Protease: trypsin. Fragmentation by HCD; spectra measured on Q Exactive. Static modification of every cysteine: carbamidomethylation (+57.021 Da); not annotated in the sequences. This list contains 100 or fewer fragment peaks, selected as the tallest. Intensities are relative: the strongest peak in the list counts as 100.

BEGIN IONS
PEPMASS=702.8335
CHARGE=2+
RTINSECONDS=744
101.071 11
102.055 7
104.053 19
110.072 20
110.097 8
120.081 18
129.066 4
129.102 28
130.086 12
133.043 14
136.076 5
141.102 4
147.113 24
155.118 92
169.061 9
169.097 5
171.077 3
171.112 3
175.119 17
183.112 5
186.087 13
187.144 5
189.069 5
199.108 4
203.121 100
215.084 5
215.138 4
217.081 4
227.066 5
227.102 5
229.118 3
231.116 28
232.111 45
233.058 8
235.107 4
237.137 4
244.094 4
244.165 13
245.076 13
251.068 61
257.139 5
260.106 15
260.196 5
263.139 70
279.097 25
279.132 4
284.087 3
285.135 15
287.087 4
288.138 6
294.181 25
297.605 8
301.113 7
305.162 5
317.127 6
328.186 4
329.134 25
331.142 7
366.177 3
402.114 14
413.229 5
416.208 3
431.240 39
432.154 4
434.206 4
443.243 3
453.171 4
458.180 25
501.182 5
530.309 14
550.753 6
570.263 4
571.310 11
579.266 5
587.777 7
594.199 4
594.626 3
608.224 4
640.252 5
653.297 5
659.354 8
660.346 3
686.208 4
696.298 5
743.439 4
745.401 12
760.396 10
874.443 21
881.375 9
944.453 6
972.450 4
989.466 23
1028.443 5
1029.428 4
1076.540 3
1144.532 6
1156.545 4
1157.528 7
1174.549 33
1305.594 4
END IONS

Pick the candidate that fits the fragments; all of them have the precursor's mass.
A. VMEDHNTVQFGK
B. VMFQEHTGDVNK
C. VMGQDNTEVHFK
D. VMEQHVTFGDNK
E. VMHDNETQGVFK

Answer C: VMGQDNTEVHFK.

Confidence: very high, 99%
Peak identities: Q immonium at 101.071 | E immonium at 102.055 | M immonium at 104.053 | H immonium at 110.072 | F immonium at 120.081 | y1-H2O at 129.102 | y1-NH3 at 130.086 | y1 at 147.113 | a2 at 203.121 | b2 at 231.116 | b3 at 288.138 | y2 at 294.181 | int. GQD at 301.113 | int. MGQ at 317.127 | int. EVH at 366.177 | y3-H2O at 413.229 | y3 at 431.240 | int. MGQD at 432.154 | y4 at 530.309 | y9-NH3++ at 550.753 | y10-NH3++ at 579.266 | y10++ at 587.777 | y11++ at 653.297 | y5 at 659.354 | y6 at 760.396 | y7 at 874.443 | y8-NH3 at 972.450 | y8 at 989.466 | y10-H2O at 1156.545 | y10-NH3 at 1157.528 | y10 at 1174.549 | y11 at 1305.594